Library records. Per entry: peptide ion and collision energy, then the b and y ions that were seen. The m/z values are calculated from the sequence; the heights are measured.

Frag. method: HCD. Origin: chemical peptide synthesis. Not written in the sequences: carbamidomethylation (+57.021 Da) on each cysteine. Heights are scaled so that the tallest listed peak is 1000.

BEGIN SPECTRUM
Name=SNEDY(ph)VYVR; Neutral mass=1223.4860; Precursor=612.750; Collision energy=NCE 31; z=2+
ProductMz,Relative intensity,ion
175.119,450,y1
202.082,600,b2
274.187,280,y2
331.125,80,b3
437.251,740,y3
446.152,30,b4
447.691,30,y6^2
512.213,30,y7^2
536.319,510,y4
569.234,10,y8^2
689.181,30,b5
779.349,670,y5
894.376,1000,y6
1023.418,320,y7
1137.461,20,y8
END SPECTRUM

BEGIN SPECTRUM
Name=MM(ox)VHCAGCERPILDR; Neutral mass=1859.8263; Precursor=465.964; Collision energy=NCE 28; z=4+
ProductMz,Relative intensity,ion
175.119,130,y1
258.109,30,b4^2
279.083,50,b2
307.187,10,y5^2
338.124,70,b5^2
378.152,20,b3
385.238,30,y6^2
403.230,30,y3
416.830,10,b10^3
449.548,120,y11^3
449.759,50,y7^2
495.235,400,y12^3
515.211,50,b4
528.257,310,y13^3
529.774,90,y8^2
558.285,540,y9^2
577.269,1000,y14^3
593.803,380,y10^2
613.367,60,y5
673.819,480,y11^2
742.348,130,y12^2
END SPECTRUM

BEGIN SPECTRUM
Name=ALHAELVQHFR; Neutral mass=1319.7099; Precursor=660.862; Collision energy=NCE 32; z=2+
ProductMz,Relative intensity,ion
175.119,110,y1
185.128,30,b2
322.187,610,y2
393.224,150,b4
459.246,130,y3
500.272,50,y8^2
522.267,130,b5
568.802,1000,y9^2
573.806,20,b10^2
587.305,180,y4
625.344,80,y10^2
635.351,70,b6
686.373,230,y5
734.420,50,b7
799.457,300,y6
862.478,20,b8
928.500,570,y7
999.537,950,y8
1136.596,100,y9
END SPECTRUM

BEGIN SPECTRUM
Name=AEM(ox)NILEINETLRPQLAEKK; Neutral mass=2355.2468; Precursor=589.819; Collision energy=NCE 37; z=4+
ProductMz,Relative intensity,ion
147.113,360,y1
201.087,100,b2
275.208,560,y2
348.122,170,b3
404.250,80,y3
407.245,20,y7^2
462.165,420,b4
475.287,120,y4
485.296,60,y8^2
541.838,260,y9^2
575.249,830,b5
588.372,80,y5
592.362,550,y10^2
656.883,410,y11^2
688.333,200,b6
713.904,1000,y12^2
719.396,240,y18^3
770.446,310,y13^2
813.483,170,y7
817.376,210,b7
834.968,230,y14^2
891.510,80,y15^2
930.460,30,b8
969.584,50,y8
1082.668,30,y9
1183.716,30,y10
1426.801,20,y12
END SPECTRUM

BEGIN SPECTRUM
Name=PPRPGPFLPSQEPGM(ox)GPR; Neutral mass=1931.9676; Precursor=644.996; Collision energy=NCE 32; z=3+
ProductMz,Relative intensity,ion
175.119,30,y1
253.148,30,b5^2
272.172,20,y2
301.674,90,b6^2
315.655,240,y6^2
329.193,80,y3
351.214,110,b3
375.208,420,b7^2
431.750,380,b8^2
476.229,30,y4
480.277,120,b9^2
505.288,70,b5
523.793,50,b10^2
533.250,80,y5
536.248,400,y10^2
587.822,50,b11^2
592.790,20,y11^2
630.303,950,y6
652.343,200,b12^2
749.409,630,b7
759.345,240,y7
862.493,1000,b8
869.938,20,y16^2
887.404,130,y8
918.465,110,y17^2
974.436,270,y9
1046.578,20,b10
1071.489,440,y10
1174.637,30,b11
1303.679,70,b12
END SPECTRUM

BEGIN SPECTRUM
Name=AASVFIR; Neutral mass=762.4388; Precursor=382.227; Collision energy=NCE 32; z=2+
ProductMz,Relative intensity,ion
143.081,370,b2
175.119,320,y1
230.114,70,b3
288.203,130,y2
435.271,740,y3
534.340,240,y4
621.372,1000,y5
692.409,170,y6
END SPECTRUM